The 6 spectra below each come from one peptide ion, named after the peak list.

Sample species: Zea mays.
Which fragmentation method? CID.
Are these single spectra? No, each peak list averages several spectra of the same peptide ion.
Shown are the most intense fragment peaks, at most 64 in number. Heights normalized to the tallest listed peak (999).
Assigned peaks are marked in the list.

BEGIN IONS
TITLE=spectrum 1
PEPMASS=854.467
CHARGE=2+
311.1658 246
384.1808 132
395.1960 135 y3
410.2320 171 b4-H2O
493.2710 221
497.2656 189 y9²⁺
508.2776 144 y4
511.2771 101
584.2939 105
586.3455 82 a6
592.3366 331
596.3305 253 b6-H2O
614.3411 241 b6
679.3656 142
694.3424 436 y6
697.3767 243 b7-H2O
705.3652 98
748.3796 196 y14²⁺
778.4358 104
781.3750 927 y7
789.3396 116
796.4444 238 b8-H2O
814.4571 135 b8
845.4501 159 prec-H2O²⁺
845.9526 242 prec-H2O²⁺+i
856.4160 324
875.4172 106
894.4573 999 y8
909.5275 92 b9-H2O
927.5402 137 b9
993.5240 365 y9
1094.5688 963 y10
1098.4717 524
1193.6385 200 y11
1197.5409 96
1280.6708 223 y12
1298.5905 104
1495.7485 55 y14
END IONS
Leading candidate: VLSQSVTVLSGELGYR
Conf.: 99%
Runners-up: nothing close
PTMs: none
Chemical formula: C75H126N20O25
Share of listed intensity explained: 71%

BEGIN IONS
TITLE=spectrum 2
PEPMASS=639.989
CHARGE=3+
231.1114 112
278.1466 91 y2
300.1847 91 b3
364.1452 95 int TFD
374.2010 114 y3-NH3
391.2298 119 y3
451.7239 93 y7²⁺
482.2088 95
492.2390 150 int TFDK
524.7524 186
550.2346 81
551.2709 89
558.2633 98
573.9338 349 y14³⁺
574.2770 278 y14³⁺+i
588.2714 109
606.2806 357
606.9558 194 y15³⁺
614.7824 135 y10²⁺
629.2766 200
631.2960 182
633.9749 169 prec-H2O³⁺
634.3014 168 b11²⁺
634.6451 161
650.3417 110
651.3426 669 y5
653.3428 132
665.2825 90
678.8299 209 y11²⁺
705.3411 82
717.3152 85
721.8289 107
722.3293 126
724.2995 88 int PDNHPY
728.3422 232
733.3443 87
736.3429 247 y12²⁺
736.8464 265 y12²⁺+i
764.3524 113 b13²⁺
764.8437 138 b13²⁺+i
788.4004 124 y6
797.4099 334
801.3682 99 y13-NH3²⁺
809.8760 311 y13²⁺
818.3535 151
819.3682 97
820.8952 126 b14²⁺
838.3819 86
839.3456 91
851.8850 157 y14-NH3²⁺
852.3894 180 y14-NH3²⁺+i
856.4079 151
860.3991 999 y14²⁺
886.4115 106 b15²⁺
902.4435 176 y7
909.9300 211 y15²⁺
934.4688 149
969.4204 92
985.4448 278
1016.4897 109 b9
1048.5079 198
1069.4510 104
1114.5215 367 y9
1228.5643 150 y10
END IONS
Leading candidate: VVTFDKNPDNHPYLMK
Conf.: 99%
Runners-up: nothing close
PTMs: none
Chemical formula: C87H132N22O25S
Share of listed intensity explained: 61%
Taxon: Zea mays

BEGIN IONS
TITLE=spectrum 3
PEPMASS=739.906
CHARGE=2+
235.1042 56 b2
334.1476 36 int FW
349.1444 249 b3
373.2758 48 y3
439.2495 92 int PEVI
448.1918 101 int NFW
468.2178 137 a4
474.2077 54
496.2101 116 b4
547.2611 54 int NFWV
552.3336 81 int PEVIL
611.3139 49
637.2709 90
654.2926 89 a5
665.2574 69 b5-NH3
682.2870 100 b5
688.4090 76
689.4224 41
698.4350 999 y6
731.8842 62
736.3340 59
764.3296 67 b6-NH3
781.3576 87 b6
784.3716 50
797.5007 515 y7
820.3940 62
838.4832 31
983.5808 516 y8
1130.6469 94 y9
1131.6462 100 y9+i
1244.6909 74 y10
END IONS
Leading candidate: YANFWVPEVILK
Conf.: 99%
Runners-up: nothing close
PTMs: none
Chemical formula: C74H107N15O17
Share of listed intensity explained: 87%

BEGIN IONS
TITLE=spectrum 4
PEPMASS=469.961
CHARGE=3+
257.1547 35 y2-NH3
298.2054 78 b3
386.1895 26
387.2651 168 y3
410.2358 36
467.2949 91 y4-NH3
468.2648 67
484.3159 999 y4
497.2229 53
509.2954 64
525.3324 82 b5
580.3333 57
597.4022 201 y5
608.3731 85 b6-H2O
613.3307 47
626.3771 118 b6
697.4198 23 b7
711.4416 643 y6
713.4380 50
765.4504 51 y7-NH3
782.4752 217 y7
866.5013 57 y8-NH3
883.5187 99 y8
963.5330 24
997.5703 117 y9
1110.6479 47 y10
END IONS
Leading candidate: VVVLNTANLPLVR
Conf.: 99%
Runners-up: nothing close
PTMs: none
Chemical formula: C64H114N18O17
Share of listed intensity explained: 88%

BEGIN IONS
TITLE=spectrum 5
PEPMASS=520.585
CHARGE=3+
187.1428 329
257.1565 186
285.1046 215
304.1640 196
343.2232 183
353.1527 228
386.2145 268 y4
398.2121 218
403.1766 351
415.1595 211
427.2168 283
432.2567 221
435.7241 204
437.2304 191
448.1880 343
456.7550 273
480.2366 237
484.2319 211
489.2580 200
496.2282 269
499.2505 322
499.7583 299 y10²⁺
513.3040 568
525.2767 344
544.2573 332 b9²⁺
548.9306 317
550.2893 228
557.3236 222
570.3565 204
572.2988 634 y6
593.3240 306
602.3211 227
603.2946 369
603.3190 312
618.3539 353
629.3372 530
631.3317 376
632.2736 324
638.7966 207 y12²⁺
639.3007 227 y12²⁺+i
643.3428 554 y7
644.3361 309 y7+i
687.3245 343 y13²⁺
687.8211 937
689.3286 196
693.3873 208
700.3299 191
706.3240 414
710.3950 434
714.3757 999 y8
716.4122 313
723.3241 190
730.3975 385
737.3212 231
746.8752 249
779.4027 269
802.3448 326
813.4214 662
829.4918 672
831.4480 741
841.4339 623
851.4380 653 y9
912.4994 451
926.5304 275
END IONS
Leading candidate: WPDYFHAAVSPGGR
Conf.: 99%
Runners-up: nothing close
PTMs: none
Chemical formula: C73H98N20O19
Share of listed intensity explained: 22%

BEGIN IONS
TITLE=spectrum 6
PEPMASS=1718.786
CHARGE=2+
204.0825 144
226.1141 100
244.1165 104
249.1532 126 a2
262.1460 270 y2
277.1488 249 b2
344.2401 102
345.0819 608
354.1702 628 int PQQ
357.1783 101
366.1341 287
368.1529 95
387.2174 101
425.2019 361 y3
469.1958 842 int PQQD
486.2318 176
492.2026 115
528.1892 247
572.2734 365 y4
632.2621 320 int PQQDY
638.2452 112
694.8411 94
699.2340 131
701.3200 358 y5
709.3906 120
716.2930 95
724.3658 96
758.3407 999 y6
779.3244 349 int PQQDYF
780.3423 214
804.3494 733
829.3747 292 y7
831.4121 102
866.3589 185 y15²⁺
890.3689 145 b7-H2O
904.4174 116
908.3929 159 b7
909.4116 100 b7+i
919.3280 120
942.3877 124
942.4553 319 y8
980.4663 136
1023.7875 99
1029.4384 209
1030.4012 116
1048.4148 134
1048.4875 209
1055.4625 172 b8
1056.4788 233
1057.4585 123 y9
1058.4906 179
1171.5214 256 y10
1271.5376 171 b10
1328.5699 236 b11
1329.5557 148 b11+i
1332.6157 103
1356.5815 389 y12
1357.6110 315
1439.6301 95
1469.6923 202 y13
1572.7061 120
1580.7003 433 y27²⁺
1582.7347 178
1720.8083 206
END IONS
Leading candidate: YIPQQDYFSEGLYTFDIGQNDLAGEFYSR
Conf.: 99%
Runners-up: nothing close
PTMs: none
Chemical formula: C158H218N36O51
Share of listed intensity explained: 56%